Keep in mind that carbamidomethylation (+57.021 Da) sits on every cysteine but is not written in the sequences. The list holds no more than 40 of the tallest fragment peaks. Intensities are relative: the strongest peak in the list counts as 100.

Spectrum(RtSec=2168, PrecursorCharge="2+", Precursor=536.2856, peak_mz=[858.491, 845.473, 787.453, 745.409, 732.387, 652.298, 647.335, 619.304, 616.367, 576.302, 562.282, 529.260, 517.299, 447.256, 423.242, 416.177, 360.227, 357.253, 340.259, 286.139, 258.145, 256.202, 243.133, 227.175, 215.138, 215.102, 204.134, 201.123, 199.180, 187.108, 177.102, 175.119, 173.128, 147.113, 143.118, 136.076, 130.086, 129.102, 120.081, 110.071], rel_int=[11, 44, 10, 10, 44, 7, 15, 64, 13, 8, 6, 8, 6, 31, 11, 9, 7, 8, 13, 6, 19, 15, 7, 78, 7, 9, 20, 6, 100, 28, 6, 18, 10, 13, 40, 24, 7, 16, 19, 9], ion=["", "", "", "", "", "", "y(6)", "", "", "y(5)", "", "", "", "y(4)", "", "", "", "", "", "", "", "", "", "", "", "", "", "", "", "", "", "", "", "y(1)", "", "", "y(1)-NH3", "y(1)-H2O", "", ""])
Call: [-17.0265]-QLSLAEAQTK
Assignment confidence: high
Calculated monoisotopic mass: 1070.5608 Da
Error: -3.9 ppm
Bonds covered: 4 of 9
Protein: Ribosome-binding protein 1 (RRBP1, F7D6P8)
Organism: Equus caballus
Stretches of unproven order: Q1-L4, A7-T9

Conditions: Organism of origin: Equus caballus. Sample conditions: material: embryo (conceptus). Peptides were generated by digestion with trypsin. Measured on Q Exactive HF (HCD).